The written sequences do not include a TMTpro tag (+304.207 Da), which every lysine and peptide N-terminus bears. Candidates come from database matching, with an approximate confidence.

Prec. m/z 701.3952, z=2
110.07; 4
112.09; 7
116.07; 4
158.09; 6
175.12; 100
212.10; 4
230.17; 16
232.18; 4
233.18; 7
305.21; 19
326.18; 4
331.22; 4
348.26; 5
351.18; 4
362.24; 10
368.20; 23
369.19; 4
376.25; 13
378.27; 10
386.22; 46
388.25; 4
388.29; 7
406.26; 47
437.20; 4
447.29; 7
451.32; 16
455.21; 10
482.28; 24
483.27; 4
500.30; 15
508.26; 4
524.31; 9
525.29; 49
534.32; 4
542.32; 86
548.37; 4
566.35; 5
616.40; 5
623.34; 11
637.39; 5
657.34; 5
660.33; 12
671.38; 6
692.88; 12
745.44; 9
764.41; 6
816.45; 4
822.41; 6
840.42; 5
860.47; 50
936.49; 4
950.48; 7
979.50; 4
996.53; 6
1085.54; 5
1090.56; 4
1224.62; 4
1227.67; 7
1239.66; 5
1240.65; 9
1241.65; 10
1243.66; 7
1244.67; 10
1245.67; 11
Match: TPLEDPNRR [99%]
Modified residues: only the fixed ones; Precursor error: +4.4 ppm; Share of listed intensity explained: 57%; Protein match: Phosphorylase b kinase regulatory subunit beta (Phkb, Q7TSH2); Residues: 332-340; Precursor neutral mass: 1400.776 Da
Peak identities:
112.09: imm(R-NH3)
158.09: y1-NH3
175.12: y1
212.10: PN internal
305.21: whole tag
331.22: y2
368.20: PNR internal
378.27: a1
406.26: b1
455.21: PLED internal
524.31: y4-H2O
525.29: y4-NH3
542.32: y4
616.40: b3
657.34: y5
692.88: precursor-NH3^2
745.44: b4
860.47: b5
979.50: y8-NH3
996.53: y8
1227.67: b8

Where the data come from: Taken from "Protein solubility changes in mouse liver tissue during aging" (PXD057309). The sample material stems from Mus musculus. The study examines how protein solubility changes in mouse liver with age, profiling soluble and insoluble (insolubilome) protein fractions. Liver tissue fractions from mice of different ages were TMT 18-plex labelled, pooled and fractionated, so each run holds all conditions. Conditions of this sample: run type: fraction series; material: liver; fraction: 22. Protein digestion was performed with trypsin. The instrument was Orbitrap Exploris 480, and the fragmentation method was HCD.